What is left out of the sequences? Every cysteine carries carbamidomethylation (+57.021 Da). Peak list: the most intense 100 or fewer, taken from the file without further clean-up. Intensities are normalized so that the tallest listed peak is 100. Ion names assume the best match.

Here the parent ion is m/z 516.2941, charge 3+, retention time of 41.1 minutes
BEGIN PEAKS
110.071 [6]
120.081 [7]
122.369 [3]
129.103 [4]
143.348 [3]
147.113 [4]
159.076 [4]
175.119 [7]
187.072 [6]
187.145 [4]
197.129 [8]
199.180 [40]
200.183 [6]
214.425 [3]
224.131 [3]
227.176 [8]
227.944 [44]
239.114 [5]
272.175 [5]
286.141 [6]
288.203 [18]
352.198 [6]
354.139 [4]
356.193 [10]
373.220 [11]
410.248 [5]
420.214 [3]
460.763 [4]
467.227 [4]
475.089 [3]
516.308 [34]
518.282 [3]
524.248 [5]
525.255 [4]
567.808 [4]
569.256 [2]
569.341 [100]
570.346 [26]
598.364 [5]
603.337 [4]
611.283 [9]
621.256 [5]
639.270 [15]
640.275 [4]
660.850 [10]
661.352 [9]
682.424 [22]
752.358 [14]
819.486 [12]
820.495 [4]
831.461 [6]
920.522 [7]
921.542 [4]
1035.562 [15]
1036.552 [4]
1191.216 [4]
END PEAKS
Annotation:
110.07 H immonium
159.08 int(DA-28)
175.12 y1
187.07 int(DA)
197.13 int(PV)
199.18 a2
200.18 a2 13C
227.18 b2
239.11 int(TH)
286.14 int(DAV)
352.20 int(THI)
354.14 int(DTH)
356.19 y3-17
373.22 y3
410.25 y7^2+
460.76 y8^2+
467.23 int(DTHI)
518.28 y9^2+
567.81 y10^2+
569.34 y5
570.35 y5 13C
603.34 y11^2+
660.85 y12^2+
661.35 y12^2+ 13C
682.42 y6
819.49 y7
820.50 y7 13C
920.52 y8
1035.56 y9
Proposed sequence: LLDAVDTHIPVPTR
Reliability: firm
Mods: none; Monoisotopic mass: 1545.8515 Da; Precursor error: +5.8 ppm; Intensity explained: 62%; Cleavages seen: 10 of 13; Neutral mass: 1545.860 Da; Order not shown by the fragments: P10-V11, P12-T13

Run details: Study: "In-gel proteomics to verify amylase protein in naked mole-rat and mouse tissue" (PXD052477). Species listed for the study: Mus musculus and Heterocephalus glaber. Sample details: extract: in-gel tryptic digest. The proteins underwent trypsin digestion. Mass spectrometer Orbitrap Exploris 480, fragmentation HCD.